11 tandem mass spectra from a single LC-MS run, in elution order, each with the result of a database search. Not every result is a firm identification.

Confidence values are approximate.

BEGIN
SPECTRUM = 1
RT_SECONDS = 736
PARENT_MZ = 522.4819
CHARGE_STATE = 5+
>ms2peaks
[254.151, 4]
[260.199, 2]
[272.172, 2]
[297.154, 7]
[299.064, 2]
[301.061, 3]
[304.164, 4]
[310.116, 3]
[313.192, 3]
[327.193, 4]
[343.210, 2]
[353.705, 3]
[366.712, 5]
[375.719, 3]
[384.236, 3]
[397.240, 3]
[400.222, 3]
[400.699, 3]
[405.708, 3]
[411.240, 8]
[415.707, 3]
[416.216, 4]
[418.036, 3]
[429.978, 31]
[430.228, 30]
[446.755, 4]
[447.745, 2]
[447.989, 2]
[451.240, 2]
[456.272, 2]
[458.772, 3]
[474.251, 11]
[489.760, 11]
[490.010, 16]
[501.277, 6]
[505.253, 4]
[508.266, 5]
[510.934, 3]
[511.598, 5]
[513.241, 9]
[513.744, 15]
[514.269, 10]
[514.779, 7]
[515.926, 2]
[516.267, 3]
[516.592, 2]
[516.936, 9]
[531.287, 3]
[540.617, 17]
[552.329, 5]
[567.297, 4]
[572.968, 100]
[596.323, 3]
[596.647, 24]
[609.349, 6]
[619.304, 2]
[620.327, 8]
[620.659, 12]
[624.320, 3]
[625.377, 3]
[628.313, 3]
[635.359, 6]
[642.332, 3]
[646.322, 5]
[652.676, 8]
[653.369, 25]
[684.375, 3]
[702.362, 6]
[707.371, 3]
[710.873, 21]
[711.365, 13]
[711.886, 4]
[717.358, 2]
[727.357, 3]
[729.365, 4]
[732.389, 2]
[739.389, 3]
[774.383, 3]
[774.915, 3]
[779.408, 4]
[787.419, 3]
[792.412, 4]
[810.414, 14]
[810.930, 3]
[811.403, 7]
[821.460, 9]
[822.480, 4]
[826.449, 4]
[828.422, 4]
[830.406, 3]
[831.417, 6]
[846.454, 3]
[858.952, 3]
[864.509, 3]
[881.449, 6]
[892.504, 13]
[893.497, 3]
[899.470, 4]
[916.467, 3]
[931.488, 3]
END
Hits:
  LNRPATPAAPAQPAGPRPNAAREER | probable
Fragment matches: y2 at 304.164, y13++ at 710.873, y13+++ at 474.251, y14++ at 774.915, y14+++ at 516.936, y15++ at 810.414, y15+++ at 540.617, y16++ at 858.952, y16+++ at 572.968, y17+++ at 596.647, y18+++ at 620.327, y19+++ at 652.676, b3 at 384.236, b5 at 552.329, b6 at 653.369, b6++ at 327.193, b7++ at 375.719, b8 at 821.460, b8++ at 411.240, b9 at 892.504, b9++ at 446.755, b15++ at 707.371, y5-H2O at 642.332, y13-NH3++ at 702.362, b6-H2O at 635.359, b7-H2O++ at 366.712, a6 at 625.377, a9 at 864.509, internal-PAQ at 297.154, y18+++ iso1 at 620.659

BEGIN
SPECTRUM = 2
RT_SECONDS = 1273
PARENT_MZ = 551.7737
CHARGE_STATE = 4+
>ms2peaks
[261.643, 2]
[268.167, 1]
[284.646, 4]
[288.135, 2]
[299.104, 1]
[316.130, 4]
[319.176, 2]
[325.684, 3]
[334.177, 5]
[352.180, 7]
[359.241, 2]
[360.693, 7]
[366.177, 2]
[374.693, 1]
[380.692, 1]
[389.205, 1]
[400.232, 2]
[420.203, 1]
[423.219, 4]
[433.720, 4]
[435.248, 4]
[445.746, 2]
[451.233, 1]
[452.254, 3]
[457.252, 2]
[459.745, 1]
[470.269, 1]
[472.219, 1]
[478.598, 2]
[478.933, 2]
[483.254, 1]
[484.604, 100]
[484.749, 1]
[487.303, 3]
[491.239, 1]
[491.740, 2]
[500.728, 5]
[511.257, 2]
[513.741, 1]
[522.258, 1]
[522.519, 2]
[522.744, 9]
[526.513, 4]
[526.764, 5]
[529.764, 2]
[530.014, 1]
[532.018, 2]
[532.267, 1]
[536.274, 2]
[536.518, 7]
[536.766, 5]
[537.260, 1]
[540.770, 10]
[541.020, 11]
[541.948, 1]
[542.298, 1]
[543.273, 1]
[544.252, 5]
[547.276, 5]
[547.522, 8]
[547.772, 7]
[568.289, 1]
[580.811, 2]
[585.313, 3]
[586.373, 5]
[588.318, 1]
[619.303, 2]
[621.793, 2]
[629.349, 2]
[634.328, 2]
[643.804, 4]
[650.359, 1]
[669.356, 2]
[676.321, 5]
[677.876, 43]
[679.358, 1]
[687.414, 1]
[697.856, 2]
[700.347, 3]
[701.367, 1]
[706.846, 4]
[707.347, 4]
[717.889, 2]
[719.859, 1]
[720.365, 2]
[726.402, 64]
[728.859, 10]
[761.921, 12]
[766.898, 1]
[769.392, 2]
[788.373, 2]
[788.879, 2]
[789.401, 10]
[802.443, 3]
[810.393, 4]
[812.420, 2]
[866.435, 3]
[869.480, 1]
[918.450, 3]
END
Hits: no confident match

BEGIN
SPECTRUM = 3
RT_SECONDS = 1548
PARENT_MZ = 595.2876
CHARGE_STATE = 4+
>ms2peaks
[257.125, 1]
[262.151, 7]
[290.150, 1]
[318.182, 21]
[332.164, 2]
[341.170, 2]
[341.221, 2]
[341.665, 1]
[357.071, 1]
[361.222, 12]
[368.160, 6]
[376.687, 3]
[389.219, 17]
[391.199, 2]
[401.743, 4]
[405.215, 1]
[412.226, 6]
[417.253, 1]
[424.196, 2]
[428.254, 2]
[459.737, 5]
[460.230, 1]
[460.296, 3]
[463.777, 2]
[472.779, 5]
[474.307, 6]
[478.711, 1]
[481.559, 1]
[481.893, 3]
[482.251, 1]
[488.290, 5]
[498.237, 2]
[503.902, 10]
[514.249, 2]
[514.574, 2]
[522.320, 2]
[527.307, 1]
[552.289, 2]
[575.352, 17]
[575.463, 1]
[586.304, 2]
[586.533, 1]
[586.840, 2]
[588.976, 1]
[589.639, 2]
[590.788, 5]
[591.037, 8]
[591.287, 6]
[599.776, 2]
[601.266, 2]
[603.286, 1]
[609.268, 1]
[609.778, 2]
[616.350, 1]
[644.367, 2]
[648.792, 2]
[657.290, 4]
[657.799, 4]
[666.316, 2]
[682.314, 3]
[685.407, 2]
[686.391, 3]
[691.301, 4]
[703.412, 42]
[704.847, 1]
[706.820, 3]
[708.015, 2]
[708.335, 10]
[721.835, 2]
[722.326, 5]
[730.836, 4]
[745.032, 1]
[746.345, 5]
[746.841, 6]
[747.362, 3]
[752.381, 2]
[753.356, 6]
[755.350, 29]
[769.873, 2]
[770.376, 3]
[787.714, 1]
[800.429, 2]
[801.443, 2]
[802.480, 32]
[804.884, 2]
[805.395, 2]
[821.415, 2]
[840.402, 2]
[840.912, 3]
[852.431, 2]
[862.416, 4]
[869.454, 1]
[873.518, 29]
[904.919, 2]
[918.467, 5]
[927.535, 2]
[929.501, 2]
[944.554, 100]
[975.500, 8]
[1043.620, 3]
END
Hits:
  QQGQKEAVPVDLEPLGNDQFK with a calcium ion in place of two protons (+37.947 Da) (unlocalised) | probable
Fragment matches: y6 at 708.335, y7 at 821.415, y8 at 918.467, y8++ at 459.737, y11++ at 657.290, y12++ at 706.820, y13++ at 755.350, y14++ at 804.884, y15++ at 840.402, y16++ at 904.919, y19+++ at 708.015, b2 at 257.125, b7 at 770.376, b8 at 869.454, b11++ at 609.778, b12++ at 666.316, b13++ at 730.836, y3-NH3 at 405.215, y6-NH3 at 691.301, y13-H2O++ at 746.345, y13-NH3++ at 746.841, b4-H2O at 424.196, b5-H2O at 552.289, b6-NH3 at 682.314, b6-H2O++ at 341.170, b6-NH3++ at 341.665, b7-H2O at 752.381, b7-NH3 at 753.356, b7-H2O++ at 376.687, b8-NH3 at 852.431, b11-NH3++ at 601.266, b12-NH3++ at 657.799, b13-H2O++ at 721.835, b13-NH3++ at 722.326, prec-H2O++++ at 590.788, prec-NH3++++ at 591.037, internal-KEAV at 428.254, prec-NH3++++ iso1 at 591.287

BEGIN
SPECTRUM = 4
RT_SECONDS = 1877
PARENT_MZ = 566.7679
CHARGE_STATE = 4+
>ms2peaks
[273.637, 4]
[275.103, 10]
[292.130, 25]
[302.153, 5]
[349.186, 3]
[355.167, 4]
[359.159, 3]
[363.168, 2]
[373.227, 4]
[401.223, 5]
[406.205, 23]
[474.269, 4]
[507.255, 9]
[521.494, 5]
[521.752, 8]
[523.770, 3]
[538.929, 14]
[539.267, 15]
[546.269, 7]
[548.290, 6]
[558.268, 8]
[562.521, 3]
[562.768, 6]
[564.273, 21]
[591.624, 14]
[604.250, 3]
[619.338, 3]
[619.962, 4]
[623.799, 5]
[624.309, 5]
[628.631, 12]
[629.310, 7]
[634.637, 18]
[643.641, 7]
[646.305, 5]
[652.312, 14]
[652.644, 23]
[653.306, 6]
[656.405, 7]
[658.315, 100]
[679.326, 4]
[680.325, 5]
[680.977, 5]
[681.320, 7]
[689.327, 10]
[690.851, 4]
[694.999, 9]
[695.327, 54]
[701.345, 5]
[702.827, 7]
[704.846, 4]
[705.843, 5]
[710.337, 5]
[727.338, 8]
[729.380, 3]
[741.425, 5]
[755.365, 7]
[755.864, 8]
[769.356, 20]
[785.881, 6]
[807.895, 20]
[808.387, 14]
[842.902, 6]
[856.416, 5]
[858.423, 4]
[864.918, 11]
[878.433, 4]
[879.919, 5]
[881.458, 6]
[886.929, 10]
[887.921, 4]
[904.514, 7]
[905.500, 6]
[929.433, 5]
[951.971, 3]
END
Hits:
  YQAEGTPLVVLAGAEYGTGSSR with a calcium ion in place of two protons (+37.947 Da); the site is not settled | probable
Fragment matches: y3 at 349.186, y4 at 406.205, y5 at 507.255, y6 at 564.273, y7 at 727.338, y14++ at 702.827, y16++ at 807.895, y17++ at 858.423, y18++ at 886.929, b2 at 292.130, b3 at 363.168, y6-H2O at 546.269, y6-H2O++ at 273.637, y7-H2O++ at 355.167, b2-NH3 at 275.103, internal-AEGT at 359.159

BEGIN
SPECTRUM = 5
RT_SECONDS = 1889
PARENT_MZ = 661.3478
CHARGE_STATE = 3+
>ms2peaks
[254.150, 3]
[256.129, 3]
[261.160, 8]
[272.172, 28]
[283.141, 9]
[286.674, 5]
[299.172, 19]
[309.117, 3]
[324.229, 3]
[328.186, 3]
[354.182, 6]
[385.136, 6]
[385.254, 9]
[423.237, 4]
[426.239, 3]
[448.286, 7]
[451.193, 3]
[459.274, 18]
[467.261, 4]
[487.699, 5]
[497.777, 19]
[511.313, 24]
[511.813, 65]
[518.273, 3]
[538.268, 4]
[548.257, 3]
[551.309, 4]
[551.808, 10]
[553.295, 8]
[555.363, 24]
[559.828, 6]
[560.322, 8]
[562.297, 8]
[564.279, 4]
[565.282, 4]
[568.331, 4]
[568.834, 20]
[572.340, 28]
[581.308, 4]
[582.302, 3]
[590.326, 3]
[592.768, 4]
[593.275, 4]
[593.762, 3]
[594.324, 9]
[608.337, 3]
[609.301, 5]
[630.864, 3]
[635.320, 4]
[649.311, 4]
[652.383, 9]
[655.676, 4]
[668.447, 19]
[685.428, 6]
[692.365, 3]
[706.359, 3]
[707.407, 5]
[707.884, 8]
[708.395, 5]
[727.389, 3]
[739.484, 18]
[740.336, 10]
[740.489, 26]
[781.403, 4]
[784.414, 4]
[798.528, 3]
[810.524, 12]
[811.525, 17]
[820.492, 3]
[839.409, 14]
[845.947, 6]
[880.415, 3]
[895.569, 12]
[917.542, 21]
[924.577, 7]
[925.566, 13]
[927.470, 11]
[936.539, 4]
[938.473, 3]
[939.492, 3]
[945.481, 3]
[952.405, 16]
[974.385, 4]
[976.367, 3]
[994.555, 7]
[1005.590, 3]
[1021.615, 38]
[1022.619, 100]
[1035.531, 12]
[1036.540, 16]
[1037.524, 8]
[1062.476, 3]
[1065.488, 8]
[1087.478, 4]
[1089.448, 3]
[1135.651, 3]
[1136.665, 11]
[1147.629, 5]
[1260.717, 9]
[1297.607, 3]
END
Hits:
  KYEFPGDDIPIIPGSALK plus a sodium ion in place of a proton (+21.982 Da), site not determined | uncertain
Fragment matches: y6 at 572.340, y6++ at 286.674, y7 at 685.428, y9 at 895.569, y9++ at 448.286, y14++ at 707.884, y16++ at 845.947, y17++ at 927.470, b8 at 974.385, b8++ at 487.699, b9 at 1087.478, b10++ at 592.768, b11 at 1297.607, b11++ at 649.311, prec-NH3+++ at 655.676

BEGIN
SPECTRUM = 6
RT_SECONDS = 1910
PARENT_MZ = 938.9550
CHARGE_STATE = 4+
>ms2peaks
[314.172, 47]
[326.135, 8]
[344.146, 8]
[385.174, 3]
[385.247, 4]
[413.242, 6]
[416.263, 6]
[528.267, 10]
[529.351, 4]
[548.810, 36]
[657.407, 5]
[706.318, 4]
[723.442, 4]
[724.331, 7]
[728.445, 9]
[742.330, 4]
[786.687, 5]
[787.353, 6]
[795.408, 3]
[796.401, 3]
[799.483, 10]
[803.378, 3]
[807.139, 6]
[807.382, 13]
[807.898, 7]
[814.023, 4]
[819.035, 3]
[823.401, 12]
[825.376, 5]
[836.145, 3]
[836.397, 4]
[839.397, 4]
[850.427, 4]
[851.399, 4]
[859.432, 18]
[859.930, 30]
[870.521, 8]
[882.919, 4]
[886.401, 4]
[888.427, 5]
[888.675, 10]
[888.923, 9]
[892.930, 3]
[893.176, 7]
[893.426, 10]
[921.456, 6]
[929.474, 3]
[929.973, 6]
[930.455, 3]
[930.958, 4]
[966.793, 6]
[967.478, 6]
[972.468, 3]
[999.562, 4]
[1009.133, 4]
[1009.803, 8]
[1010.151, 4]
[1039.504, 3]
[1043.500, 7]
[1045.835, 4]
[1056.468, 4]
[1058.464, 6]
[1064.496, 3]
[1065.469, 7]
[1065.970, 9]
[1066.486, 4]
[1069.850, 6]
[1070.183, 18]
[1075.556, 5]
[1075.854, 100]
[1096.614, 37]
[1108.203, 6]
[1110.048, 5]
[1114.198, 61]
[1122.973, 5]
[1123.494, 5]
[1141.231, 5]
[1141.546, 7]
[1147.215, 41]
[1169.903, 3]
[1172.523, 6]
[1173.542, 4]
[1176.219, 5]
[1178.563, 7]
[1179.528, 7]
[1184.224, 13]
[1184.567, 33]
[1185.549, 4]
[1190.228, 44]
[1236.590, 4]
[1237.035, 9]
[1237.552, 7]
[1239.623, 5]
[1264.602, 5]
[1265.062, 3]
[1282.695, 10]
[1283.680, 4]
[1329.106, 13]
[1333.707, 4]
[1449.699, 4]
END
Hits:
  AIEVDPTEAEAHRDAALC[Carbamidomethyl]QLELGEPEAAAQLLQR with a potassium ion in place of a proton (+37.956 Da); the site is not settled | probable
Fragment matches: y3 at 416.263, y4 at 529.351, y5 at 657.407, y6 at 728.445, y7 at 799.483, y8 at 870.521, y9 at 999.562, y10 at 1096.614, y10++ at 548.810, y12 at 1282.695, y20++ at 1110.048, y26++ at 1449.699, y26+++ at 966.793, y27+++ at 1009.803, y28+++ at 1043.500, y29+++ at 1075.854, y30+++ at 1114.198, y31+++ at 1147.215, y32+++ at 1190.228, y32++++ at 892.930, b3 at 314.172, b4 at 413.242, b5 at 528.267, b15++ at 803.378, b19++ at 1039.504, b21++ at 1179.528, b21+++ at 786.687, b23++ at 1264.602, b24++ at 1329.106, b24+++ at 886.401, b28+++ at 1009.133, y22-H2O++ at 1236.590, a4 at 385.247, internal-EVD-H2O at 326.135, internal-EVD at 344.146, y32++++ iso1 at 893.176, y32++++ iso2 at 893.426

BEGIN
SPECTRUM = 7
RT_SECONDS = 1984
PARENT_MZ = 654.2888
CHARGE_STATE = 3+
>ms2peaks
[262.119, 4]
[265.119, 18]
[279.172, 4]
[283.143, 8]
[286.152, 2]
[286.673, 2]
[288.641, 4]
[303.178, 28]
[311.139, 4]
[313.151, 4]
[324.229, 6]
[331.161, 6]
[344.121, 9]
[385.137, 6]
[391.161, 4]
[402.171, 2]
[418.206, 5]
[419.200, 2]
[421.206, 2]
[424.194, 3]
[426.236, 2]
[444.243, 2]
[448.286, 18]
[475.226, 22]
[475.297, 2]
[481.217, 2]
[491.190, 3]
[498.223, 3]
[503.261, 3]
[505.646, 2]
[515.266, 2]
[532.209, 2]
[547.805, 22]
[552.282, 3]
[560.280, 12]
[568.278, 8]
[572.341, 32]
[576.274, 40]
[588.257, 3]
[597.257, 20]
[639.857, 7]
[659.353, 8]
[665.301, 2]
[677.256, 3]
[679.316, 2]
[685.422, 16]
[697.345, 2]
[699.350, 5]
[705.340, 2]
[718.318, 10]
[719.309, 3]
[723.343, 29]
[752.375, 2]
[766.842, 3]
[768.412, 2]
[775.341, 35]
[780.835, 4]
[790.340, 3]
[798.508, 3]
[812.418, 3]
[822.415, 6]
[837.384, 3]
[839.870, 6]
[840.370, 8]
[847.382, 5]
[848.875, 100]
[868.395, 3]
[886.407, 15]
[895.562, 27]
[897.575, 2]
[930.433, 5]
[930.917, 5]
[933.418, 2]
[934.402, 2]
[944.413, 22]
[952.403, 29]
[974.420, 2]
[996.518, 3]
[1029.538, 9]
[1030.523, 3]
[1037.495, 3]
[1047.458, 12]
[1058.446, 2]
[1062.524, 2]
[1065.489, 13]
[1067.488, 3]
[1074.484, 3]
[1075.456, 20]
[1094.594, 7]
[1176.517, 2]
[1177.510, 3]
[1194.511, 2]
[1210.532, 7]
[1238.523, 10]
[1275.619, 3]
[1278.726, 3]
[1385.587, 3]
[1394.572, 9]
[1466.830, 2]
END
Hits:
  TYFNELPGMYFTGDGAR, carrying a sodium ion in place of a proton (+21.982 Da) at an undetermined site | probable
Fragment matches: y3 at 303.178, y4 at 418.206, y5 at 475.226, y6 at 576.274, y6++ at 288.641, y7 at 723.343, y8 at 886.407, y13++ at 718.318, y14++ at 775.341, y15++ at 848.875, b2 at 265.119, b5 at 677.256, b6 at 790.340, b8 at 944.413, b9 at 1075.456, b10 at 1238.523, b11 at 1385.587, y3-NH3 at 286.152, y7-H2O at 705.340, y8-H2O at 868.395, y15-H2O++ at 839.870, y15-NH3++ at 840.370, a9 at 1047.458, internal-FN at 262.119, internal-YF-CO at 283.143, internal-YF at 311.139

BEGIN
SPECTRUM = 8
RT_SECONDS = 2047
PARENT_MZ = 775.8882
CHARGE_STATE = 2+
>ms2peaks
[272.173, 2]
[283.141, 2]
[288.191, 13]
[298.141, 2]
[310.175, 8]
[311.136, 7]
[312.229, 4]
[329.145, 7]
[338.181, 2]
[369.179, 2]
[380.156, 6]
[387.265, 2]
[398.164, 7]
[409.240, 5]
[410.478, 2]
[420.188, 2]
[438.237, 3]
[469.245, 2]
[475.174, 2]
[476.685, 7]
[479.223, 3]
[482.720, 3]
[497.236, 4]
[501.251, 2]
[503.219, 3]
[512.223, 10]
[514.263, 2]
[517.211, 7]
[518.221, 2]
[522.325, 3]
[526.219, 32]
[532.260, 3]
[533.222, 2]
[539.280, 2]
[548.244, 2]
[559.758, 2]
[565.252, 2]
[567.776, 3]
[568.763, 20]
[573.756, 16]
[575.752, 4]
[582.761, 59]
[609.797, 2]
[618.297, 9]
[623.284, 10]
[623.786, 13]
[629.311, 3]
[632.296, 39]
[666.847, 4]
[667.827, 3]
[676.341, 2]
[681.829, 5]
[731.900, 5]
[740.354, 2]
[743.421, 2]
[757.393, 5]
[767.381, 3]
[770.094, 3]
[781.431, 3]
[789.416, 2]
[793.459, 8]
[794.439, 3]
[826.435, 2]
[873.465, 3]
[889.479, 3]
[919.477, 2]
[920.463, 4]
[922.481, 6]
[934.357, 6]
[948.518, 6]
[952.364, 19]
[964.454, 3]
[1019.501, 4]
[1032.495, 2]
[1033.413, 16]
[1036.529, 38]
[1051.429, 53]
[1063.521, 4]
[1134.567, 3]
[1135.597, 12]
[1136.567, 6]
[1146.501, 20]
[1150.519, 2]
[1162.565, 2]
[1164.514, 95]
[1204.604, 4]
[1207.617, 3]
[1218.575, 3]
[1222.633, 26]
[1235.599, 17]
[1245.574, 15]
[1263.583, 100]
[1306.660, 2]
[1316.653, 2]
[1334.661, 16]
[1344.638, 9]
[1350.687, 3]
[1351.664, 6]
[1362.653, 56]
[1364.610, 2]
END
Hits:
  EAQSVNEGDVLVVLG + a sodium ion in place of a proton (+21.982 Da) (site open) | probable
Fragment matches: y3 at 288.191, y4 at 387.265, y9 at 922.481, y10 at 1036.529, y11 at 1135.597, y12 at 1222.633, y13 at 1350.687, b3 at 329.145, b9 at 952.364, b10 at 1051.429, b11 at 1164.514, b12 at 1263.583, b13 at 1362.653, y10-NH3 at 1019.501, b3-H2O at 311.136, b4-H2O at 398.164, b5-H2O at 497.236, b9-H2O at 934.357, b10-H2O at 1033.413, b11-H2O at 1146.501, b12-H2O at 1245.574, b13-H2O at 1344.638, a13 at 1334.661, prec-NH3++ at 767.381, internal-VLV at 312.229

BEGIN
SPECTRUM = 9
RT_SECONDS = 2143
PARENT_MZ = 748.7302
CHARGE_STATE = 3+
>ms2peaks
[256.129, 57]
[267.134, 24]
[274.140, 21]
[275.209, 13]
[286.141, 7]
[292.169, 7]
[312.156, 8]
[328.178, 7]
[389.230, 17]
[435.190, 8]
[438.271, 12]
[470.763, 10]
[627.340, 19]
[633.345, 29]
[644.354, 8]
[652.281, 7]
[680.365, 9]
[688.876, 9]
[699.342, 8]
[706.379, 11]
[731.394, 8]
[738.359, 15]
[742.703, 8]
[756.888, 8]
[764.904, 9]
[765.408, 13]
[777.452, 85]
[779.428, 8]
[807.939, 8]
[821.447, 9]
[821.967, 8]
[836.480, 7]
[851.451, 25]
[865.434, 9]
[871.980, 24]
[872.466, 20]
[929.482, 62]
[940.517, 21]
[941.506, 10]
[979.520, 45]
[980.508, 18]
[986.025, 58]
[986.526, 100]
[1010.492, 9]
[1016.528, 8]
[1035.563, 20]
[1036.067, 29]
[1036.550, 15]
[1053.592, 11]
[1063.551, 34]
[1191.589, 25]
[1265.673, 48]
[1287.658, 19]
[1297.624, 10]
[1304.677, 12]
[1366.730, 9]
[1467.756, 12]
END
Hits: no confident match

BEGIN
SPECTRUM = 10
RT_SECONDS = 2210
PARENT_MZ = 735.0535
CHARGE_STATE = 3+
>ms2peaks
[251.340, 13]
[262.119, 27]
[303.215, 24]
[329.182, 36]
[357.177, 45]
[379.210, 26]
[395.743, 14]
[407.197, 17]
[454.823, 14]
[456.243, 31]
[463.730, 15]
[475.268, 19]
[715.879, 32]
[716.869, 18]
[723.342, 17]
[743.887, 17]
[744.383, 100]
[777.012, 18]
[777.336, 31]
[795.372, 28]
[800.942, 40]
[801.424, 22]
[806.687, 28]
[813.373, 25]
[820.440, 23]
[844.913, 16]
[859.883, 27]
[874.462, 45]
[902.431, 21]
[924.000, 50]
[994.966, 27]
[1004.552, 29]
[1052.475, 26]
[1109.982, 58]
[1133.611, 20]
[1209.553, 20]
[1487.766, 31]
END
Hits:
  DAGLVFIGPEAEAITLMGN[Deamidated]KR | probable
Fragment matches: y2 at 303.215, y4 at 475.268, y7 at 820.440, y9 at 1004.552, y10 at 1133.611, y13++ at 715.879, y14 at 1487.766, y14++ at 744.383, y15++ at 800.942, y16++ at 874.462, y17++ at 924.000, b4 at 357.177, b5 at 456.243, a4 at 329.182

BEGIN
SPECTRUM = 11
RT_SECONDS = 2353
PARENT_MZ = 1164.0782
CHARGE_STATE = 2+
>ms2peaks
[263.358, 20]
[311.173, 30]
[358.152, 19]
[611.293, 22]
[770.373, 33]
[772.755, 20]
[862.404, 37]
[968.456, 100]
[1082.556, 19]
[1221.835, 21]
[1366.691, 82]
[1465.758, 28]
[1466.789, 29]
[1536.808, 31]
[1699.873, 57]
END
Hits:
  TSEPNVYAVGDIIPTPMLAHMA | probable
Fragment matches: y3 at 358.152, y7 at 770.373, y9 at 968.456, y13 at 1366.691, y14 at 1465.758, y15 at 1536.808, y16 at 1699.873, b8 at 862.404, internal-PNV at 311.173

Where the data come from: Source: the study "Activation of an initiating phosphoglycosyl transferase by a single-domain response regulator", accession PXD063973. In terms of species, the sample is from Myxococcus xanthus DK 1622. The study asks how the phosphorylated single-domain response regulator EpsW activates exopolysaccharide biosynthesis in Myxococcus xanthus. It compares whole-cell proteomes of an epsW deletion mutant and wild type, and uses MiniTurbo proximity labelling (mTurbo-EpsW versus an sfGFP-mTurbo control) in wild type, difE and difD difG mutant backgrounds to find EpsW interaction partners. Conditions of this sample: strain: DK1622 background; material: cells. The proteins underwent trypsin digestion. Setup: Orbitrap Exploris 480, HCD.